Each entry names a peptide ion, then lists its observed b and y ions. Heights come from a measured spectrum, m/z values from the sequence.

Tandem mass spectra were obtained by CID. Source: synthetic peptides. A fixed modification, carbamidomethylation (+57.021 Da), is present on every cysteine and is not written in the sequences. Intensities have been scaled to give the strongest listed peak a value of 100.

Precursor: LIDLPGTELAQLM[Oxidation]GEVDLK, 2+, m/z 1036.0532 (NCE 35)
1. 342.202,10.0 [b3]
2. 375.224,5.0 [y3]
3. 455.286,5.0 [b4]
4. 474.292,5.0 [y4]
5. 552.339,2.0 [b5]
6. 603.335,2.0 [y5]
7. 660.356,13.0 [y6]
8. 710.408,2.0 [b7]
9. 807.392,15.0 [y7]
10. 808.914,100.0 [y15 2+]
11. 839.451,6.0 [b8]
12. 865.456,22.0 [y16 2+]
13. 920.476,19.0 [y8]
14. 922.969,4.0 [y17 2+]
15. 952.535,8.0 [b9]
16. 1023.572,8.0 [b10]
17. 1048.534,8.0 [y9]
18. 1119.571,21.0 [y10]
19. 1151.631,9.0 [b11]
20. 1232.656,15.0 [y11]
21. 1264.715,7.0 [b12]
22. 1361.698,9.0 [y12]
23. 1411.750,5.0 [b13]
24. 1462.746,3.0 [y13]
25. 1519.767,4.0 [y14]
26. 1597.814,3.0 [b15]
27. 1616.820,40.0 [y15]
28. 1696.883,4.0 [b16]
29. 1811.910,3.0 [b17]
30. 1844.931,1.0 [y17]
31. 1924.994,1.0 [b18]

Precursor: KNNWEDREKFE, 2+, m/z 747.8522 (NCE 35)
1. 295.129,3.0 [y2]
2. 423.224,3.0 [y3]
3. 472.223,2.0 [b7 2+]
4. 536.744,2.0 [b8 2+]
5. 543.267,2.0 [b4]
6. 552.266,2.0 [y4]
7. 569.762,1.0 [y8 2+]
8. 600.791,29.0 [b9 2+]
9. 626.783,2.0 [y9 2+]
10. 672.310,4.0 [b5]
11. 674.326,100.0 [b10 2+]
12. 683.805,62.0 [y10 2+]
13. 708.367,24.0 [y5]
14. 787.337,14.0 [b6]
15. 823.394,10.0 [y6]
16. 943.438,2.0 [b7]
17. 952.437,8.0 [y7]
18. 1072.481,10.0 [b8]
19. 1138.516,6.0 [y8]
20. 1200.576,3.0 [b9]
21. 1252.559,7.0 [y9]
22. 1366.602,6.0 [y10]

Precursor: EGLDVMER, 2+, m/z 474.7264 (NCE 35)
1. 175.119,7.0 [y1]
2. 187.071,2.0 [b2]
3. 300.155,2.0 [b3]
4. 304.162,27.0 [y2]
5. 325.152,2.0 [y5 2+]
6. 381.694,4.0 [y6 2+]
7. 415.182,2.0 [b4]
8. 435.202,100.0 [y3]
9. 514.251,2.0 [b5]
10. 534.270,24.0 [y4]
11. 649.297,18.0 [y5]
12. 762.381,2.0 [y6]

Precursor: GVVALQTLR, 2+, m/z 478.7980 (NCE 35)
1. 157.097,8.0 [b2]
2. 175.119,30.0 [y1]
3. 256.166,34.0 [b3]
4. 288.203,17.0 [y2]
5. 315.700,3.0 [y5 2+]
6. 327.203,32.0 [b4]
7. 351.219,1.0 [y6 2+]
8. 389.251,30.0 [y3]
9. 400.753,100.0 [y7 2+]
10. 440.287,56.0 [b5]
11. 450.287,9.0 [y8 2+]
12. 517.309,73.0 [y4]
13. 568.345,18.0 [b6]
14. 630.393,66.0 [y5]
15. 669.393,13.0 [b7]
16. 701.430,71.0 [y6]
17. 782.477,46.0 [b8]
18. 800.499,26.0 [y7]

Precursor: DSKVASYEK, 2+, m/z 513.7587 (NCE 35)
1. 251.137,1.0 [b5 2+]
2. 276.155,2.0 [y2]
3. 331.161,4.0 [b3]
4. 412.729,27.0 [y7 2+]
5. 430.230,14.0 [b4]
6. 439.219,3.0 [y3]
7. 440.706,1.0 [b8 2+]
8. 456.245,100.0 [y8 2+]
9. 501.267,4.0 [b5]
10. 526.251,9.0 [y4]
11. 597.288,45.0 [y5]
12. 696.356,51.0 [y6]
13. 751.362,2.0 [b7]
14. 824.451,4.0 [y7]
15. 880.405,4.0 [b8]

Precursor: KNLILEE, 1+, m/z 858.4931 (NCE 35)
1. 243.145,2.0 [b2]
2. 277.103,1.0 [y2]
3. 356.229,14.0 [b3]
4. 390.187,5.0 [y3]
5. 469.313,44.0 [b4]
6. 503.271,4.0 [y4]
7. 582.397,62.0 [b5]
8. 616.355,6.0 [y5]
9. 711.440,100.0 [b6]
10. 730.398,8.0 [y6]

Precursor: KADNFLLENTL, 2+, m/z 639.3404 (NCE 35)
1. 233.150,3.0 [y2]
2. 345.184,1.0 [b6 2+]
3. 347.193,6.0 [y3]
4. 429.209,2.0 [b4]
5. 476.235,13.0 [y4]
6. 523.269,4.0 [b9 2+]
7. 573.793,100.0 [b10 2+]
8. 576.278,8.0 [b5]
9. 589.319,18.0 [y5]
10. 689.362,23.0 [b6]
11. 702.403,7.0 [y6]
12. 802.446,46.0 [b7]
13. 849.472,3.0 [y7]
14. 931.488,26.0 [b8]
15. 963.515,1.0 [y8]
16. 1045.531,11.0 [b9]
17. 1146.579,3.0 [b10]

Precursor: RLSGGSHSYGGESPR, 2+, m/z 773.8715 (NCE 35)
1. 272.172,2.0 [y2]
2. 359.204,11.0 [y3]
3. 383.180,2.0 [y7 2+]
4. 495.225,3.0 [y9 2+]
5. 501.741,2.0 [b10 2+]
6. 545.268,7.0 [y5]
7. 558.299,2.0 [b6]
8. 602.289,3.0 [y6]
9. 695.821,9.0 [y14 2+]
10. 765.353,100.0 [y7]
11. 852.385,4.0 [y8]
12. 945.454,3.0 [b9]
13. 989.444,4.0 [y9]
14. 1002.475,2.0 [b10]
15. 1059.497,5.0 [b11]
16. 1076.476,2.0 [y10]
17. 1188.539,21.0 [b12]
18. 1277.551,5.0 [y13]
19. 1390.635,4.0 [y14]

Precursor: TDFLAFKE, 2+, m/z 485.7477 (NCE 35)
1. 148.060,17.7 [y1]
2. 217.082,41.2 [b2]
3. 276.155,41.2 [y2]
4. 364.150,47.1 [b3]
5. 377.710,17.7 [y6 2+]
6. 412.221,17.7 [b7 2+]
7. 423.224,47.1 [y3]
8. 435.224,17.7 [y7 2+]
9. 477.234,100.0 [b4]
10. 494.261,70.6 [y4]
11. 548.271,35.3 [b5]
12. 607.345,47.1 [y5]
13. 695.340,52.9 [b6]
14. 754.413,100.0 [y6]
15. 823.435,41.2 [b7]